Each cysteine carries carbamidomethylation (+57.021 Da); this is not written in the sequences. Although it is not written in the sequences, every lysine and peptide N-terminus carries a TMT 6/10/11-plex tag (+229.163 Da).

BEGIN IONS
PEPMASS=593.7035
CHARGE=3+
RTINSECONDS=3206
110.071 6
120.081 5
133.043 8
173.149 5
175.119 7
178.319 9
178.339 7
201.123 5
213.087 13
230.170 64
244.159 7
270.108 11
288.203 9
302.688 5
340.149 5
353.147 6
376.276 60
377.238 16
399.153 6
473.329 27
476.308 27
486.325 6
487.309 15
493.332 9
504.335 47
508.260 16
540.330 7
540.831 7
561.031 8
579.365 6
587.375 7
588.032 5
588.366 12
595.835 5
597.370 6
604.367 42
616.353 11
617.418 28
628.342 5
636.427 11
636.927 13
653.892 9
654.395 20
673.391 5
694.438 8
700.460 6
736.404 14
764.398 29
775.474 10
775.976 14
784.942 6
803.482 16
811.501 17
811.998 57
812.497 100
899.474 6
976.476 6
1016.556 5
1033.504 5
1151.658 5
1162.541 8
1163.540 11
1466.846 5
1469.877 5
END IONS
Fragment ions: 230.17 cleaved tag, 376.28 y1, 473.33 y2, 508.26 b2, 540.33 b5^2+, 540.83 b5^2+ 13C, 587.38 y3, 588.03 prec-17^3+, 636.43 y7^2+, 636.93 y7^2+ 13C, 653.89 b7^2+, 700.46 y4
Sequence: YDLTKLNPK [confident]
Calculated monoisotopic mass: 1778.0911 Da
Precursor error: -1.3 ppm
Explained intensity: 25%
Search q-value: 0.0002
Protein's organism: Homo sapiens
Order not shown by the fragments: Y1-D2, L3-K5
Probably mixed in: FVQCPDGELQK, charge 3, m/z 593.65; its peaks: 476.31 b2, 504.34 y2, 604.37 b3, 617.42 y3, 764.40 b4, 803.48 y5, 976.48 b6, 1033.50 b7, 1162.54 b8

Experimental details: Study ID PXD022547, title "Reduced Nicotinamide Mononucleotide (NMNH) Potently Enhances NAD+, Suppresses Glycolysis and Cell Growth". Sampled organism(s): Homo sapiens. Conditions of this sample: material: cultured cells. For digestion, trypsin was used. Mass spectrometer: Orbitrap Fusion Lumos. Fragmentation method: HCD.